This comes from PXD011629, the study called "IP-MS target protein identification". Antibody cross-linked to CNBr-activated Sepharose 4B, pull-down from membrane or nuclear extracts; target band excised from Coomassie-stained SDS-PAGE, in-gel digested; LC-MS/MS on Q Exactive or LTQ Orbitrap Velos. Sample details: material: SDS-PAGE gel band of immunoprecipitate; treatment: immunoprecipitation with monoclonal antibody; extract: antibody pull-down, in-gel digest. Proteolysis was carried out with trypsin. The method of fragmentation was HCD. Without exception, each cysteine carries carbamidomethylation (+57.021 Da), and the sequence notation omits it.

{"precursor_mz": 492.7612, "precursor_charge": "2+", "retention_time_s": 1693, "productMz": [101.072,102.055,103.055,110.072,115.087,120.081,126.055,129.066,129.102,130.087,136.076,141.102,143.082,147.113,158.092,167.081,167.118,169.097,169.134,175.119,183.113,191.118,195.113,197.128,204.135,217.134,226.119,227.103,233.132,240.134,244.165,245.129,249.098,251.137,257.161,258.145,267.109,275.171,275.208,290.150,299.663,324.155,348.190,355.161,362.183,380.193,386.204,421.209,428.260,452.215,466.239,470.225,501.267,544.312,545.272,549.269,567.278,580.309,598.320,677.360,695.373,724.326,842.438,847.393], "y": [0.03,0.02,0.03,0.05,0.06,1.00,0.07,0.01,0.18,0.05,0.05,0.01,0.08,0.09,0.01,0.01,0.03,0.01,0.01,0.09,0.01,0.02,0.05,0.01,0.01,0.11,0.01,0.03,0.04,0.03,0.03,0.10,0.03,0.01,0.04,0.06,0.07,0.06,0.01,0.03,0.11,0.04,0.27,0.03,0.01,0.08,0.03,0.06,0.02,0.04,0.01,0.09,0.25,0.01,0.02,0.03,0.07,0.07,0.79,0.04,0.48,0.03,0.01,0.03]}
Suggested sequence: AAFPPPEQK - near certain, 99%
Chemical formula: C46H69N11O13 | Error: +0.2 ppm | Intensity explained: 81% | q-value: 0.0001 | Protein match: SR-related and CTD-associated factor 4 (SCAF4, O95104) | Location: 246-254 | Neutral mass: 983.508 Da | Residues the ladder does not order: P6-E7
Fragment assignments:
imm. F: 120.081
y5+: 598.320
y6+: 695.373
y6++: 348.190
y4+: 501.267
y1-H2O+: 129.102
internal-FP-CO: 217.134
y5++: 299.663
internal-FP: 245.129
y1+: 147.113
b2+: 143.082
y5-H2O+: 580.309
a2+: 115.087
y2-NH3+: 258.145
y2+: 275.171
internal-PPPE: 421.209
y1-NH3+: 130.087
internal-PP: 195.113
y2-H2O+: 257.161
y6-H2O+: 677.360
internal-PPEQ: 452.215
internal-PPE: 324.155
internal-PPPEQ: 549.269
internal-PEQ: 355.161
y3-H2O+: 386.204
internal-PE: 227.103
imm. Q: 101.072
b3+: 290.150
internal-PP-CO: 167.118
imm. E: 102.055
y7+: 842.438
y4++: 251.137